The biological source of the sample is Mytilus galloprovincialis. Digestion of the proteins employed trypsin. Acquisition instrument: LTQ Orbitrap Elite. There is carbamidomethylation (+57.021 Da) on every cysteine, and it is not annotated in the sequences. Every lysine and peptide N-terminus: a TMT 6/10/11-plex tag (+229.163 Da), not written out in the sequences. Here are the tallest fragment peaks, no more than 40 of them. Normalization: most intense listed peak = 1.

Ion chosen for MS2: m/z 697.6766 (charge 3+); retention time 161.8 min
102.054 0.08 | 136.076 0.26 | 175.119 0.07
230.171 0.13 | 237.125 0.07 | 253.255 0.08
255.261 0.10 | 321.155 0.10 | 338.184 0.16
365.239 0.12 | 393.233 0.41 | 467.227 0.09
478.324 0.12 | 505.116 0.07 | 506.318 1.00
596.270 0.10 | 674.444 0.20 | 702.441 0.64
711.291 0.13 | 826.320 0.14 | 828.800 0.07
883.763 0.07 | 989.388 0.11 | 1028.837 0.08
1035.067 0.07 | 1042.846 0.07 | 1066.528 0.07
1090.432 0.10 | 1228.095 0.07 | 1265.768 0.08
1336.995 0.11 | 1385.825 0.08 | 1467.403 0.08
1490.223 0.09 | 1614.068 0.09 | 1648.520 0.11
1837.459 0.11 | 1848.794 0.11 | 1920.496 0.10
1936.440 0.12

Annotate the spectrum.
102.054 → imm. E
136.076 → imm. Y
175.119 → y1+
230.171 → intact tag
321.155 → y2-NH3+
338.184 → y2+
365.239 → a1+
393.233 → b1+
467.227 → y3+
478.324 → a2+
506.318 → b2+
596.270 → y4+
674.444 → a4+
702.441 → b4+
711.291 → y5+
826.320 → y6+
989.388 → y7+
1090.432 → y8+

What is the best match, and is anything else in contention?
YLPVVEATYDDEEYR (confidence 99%)

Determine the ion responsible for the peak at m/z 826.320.
For m/z 826.320, the assignment is y6+: the last 6 residues (DDEEYR), charge 1+.